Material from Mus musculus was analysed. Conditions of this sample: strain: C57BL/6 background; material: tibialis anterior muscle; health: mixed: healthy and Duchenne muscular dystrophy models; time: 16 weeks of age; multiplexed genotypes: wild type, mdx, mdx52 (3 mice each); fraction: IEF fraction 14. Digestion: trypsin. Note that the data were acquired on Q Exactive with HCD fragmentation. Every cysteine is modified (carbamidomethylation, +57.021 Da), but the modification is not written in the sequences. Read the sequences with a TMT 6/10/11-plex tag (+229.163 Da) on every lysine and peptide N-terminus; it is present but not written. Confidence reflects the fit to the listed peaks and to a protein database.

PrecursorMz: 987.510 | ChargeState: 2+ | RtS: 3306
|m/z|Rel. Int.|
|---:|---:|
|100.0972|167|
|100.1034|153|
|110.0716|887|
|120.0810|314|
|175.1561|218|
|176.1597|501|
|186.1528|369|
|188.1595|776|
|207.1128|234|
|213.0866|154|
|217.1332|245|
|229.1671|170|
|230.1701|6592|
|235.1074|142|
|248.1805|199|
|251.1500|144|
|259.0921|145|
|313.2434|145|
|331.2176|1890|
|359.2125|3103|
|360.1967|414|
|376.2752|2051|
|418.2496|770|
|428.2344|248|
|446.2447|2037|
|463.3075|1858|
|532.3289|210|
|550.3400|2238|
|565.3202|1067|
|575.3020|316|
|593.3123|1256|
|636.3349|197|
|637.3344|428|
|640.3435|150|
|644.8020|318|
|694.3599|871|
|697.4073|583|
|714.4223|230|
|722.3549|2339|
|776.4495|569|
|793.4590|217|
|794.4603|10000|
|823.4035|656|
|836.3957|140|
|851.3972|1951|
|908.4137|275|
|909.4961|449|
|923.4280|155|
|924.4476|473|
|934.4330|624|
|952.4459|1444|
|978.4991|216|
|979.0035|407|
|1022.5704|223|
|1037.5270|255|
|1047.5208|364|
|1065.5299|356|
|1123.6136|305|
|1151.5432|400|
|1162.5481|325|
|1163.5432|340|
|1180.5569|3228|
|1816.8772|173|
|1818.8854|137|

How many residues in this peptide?
Peptide length = 13 residues.

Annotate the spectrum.
imm F: 120.0810
SF-28 internal: 207.1128
DP internal: 213.0866
whole tag: 230.1701
SF internal: 235.1074
EE internal: 259.0921
a1: 331.2176
b1: 359.2125
y1: 376.2752
a2: 418.2496
b2-18: 428.2344
b2: 446.2447
y2: 463.3075
y3-18: 532.3289
y3: 550.3400
a3: 565.3202
b3-18: 575.3020
b3: 593.3123
a4: 694.3599
y4: 697.4073
b4: 722.3549
y5-18: 776.4495
y5: 794.4603
a5: 823.4035
b5: 851.3972
a6: 924.4476
b6-18: 934.4330
b6: 952.4459
p-18^2: 978.4991
p-17^2: 979.0035
y7: 1022.5704
b7-18: 1047.5208
b7: 1065.5299
y8: 1123.6136
b8-18: 1162.5481
b8-18 M+1: 1163.5432
b8: 1180.5569

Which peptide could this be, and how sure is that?
- ESFEETLDPFSSK, secure